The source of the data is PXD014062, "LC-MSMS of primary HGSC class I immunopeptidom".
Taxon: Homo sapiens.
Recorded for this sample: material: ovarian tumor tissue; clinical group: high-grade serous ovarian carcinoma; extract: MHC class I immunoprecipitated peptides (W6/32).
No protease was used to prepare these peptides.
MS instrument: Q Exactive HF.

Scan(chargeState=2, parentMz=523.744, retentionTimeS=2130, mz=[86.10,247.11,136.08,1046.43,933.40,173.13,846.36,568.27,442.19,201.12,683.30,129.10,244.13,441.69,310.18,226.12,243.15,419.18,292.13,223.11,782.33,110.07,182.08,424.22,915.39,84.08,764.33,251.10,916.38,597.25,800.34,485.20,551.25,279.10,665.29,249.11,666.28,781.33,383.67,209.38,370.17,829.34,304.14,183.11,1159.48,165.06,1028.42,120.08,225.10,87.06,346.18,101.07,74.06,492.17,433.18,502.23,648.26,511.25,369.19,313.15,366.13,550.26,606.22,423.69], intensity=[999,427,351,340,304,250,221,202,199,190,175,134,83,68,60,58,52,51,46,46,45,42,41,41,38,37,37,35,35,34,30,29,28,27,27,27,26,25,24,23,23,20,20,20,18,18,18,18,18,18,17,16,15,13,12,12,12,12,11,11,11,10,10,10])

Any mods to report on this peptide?
No.

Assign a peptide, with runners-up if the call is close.
#1 ISYDGSNKY (prob. 99%)

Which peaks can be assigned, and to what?
86.10 immonium L/I | 136.08 immonium Y | 933.40 y_8+ | 173.13 a_2+ | 846.36 y_7+ | 568.27 y_5+ | 201.12 b_2+ | 683.30 y_6+ | 310.18 y_2+ | 243.15 internal NK | 223.11 internal SY-CO | 182.08 y_1+ | 424.22 y_3+ | 915.39 y_8-H2O+ | 84.08 immonium K-NH3 | 251.10 internal SY | 916.38 y_8-NH3+ | 551.25 y_5-NH3+ | 279.10 internal YD | 665.29 y_6-H2O+ | 666.28 y_6-NH3+ | 829.34 y_7-NH3+ | 183.11 b_2-H2O+ | 87.06 immonium N | 346.18 b_3-H2O+ | 511.25 y_4+ | 366.13 internal SYD | 550.26 y_5-H2O+ | 423.69 y_7++

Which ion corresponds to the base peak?
Peak m/z 86.10 -> immonium L/I: the immonium ion of leucine or isoleucine.